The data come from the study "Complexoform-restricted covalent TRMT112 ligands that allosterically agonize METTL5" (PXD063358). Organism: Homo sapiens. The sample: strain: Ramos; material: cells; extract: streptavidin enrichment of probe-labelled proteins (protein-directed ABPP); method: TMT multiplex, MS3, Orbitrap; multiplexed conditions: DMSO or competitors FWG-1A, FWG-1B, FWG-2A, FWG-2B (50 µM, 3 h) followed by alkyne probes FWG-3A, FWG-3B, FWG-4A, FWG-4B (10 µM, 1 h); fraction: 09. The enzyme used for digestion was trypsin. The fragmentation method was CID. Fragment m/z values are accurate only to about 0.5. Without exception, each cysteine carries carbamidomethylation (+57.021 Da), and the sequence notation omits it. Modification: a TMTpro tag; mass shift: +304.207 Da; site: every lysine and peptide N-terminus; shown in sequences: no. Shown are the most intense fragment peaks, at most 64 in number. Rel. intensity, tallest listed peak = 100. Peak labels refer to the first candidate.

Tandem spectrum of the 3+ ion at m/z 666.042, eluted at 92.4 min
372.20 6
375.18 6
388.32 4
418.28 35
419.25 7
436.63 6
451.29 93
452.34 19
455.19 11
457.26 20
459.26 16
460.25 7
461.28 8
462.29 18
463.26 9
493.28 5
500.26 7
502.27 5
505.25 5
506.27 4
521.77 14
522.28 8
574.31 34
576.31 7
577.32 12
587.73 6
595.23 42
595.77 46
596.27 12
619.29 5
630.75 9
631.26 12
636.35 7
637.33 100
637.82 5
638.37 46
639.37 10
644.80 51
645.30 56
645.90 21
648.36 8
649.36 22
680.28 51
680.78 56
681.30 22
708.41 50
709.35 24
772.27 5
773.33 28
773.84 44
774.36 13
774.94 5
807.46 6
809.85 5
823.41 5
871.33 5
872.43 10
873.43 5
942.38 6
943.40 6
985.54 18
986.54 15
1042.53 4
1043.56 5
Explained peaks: 451.29 [y1 +K], 637.33 [y2 +W], 708.41 [y3 +A], 807.46 [y4 +V], 418.28 [b1 +L], 872.43 [b6], 985.54 [b7 +I], 493.28 [b7++], 1042.53 [b8 +G], 521.77 [b8++], 595.77 [b9++ +M(ox)], 645.30 [b10++ +V], 680.78 [b11++ +A], 773.84 [b12++ +W], 419.25 [b1 isotope], 452.34 [y1 isotope], 709.35 [y3 isotope], 873.43 [b6 isotope], 986.54 [b7 isotope]
Rank 1: LPGGNEIGM(ox)VAWK
Confidence in the match: 99%
Also possible: none
PTMs: oxidation on M9
Molecular formula: C78[13C]14H148N18[15N]4O24S
Explained intensity: 50%
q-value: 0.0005
Protein: Acetyl-CoA carboxylase 1 (ACACA, Q13085)
Residues: 1651-1663
Organism: Homo sapiens
Observed mass: 1995.104 Da
Order not fixed by the main ion series: P2-E6